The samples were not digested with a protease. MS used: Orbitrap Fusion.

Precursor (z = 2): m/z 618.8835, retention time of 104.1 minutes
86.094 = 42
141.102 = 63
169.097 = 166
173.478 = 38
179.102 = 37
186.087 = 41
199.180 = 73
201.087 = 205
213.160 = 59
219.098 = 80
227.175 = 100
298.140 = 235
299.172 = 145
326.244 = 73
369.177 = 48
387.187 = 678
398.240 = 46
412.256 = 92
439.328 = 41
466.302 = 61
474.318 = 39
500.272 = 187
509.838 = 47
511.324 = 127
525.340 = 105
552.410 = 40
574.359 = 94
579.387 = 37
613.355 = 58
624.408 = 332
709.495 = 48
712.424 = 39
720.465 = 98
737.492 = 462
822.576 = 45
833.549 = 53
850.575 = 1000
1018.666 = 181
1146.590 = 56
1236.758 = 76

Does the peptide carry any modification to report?
No, there is none to report.

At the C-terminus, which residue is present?
Alanine, written A.

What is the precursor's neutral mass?
A neutral mass of 1235.752 Da follows from (m/z − 1.00728) × 2.

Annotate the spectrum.
219.10 -> y2, 387.19 -> y4, 500.27 -> y5, 613.36 -> y6, 712.42 -> y7, 227.18 -> b2, 412.26 -> b4, 525.34 -> b5, 624.41 -> b6, 737.49 -> b7, 850.58 -> b8, 1018.67 -> b10, 201.09 -> y2-H2O, 369.18 -> y4-H2O, 720.47 -> b7-NH3, 833.55 -> b8-NH3, 199.18 -> a2, 709.50 -> a7, 822.58 -> a8, 1236.76 -> prec, 141.10 -> internal PA-CO, 169.10 -> internal PA, 186.09 -> internal GQ, 213.16 -> internal IV, 298.14 -> internal PAE, 299.17 -> internal LGQ, 326.24 -> internal IVL, 398.24 -> internal GQIV, 439.33 -> internal IVLL

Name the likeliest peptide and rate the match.
ILGQIVLLPAEA (0.99)

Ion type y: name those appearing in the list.
y2, y4, y5, y6 and y7.

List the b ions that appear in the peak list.
b2, b4, b5, b6, b7, b8 and b10.

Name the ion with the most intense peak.
What appears at m/z 850.575 is b8, namely the first 8 residues (ILGQIVLL), charge 1+.

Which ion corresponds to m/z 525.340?
You are looking at b5 at m/z 525.340, which corresponds to the first 5 residues (ILGQI), charge 1+.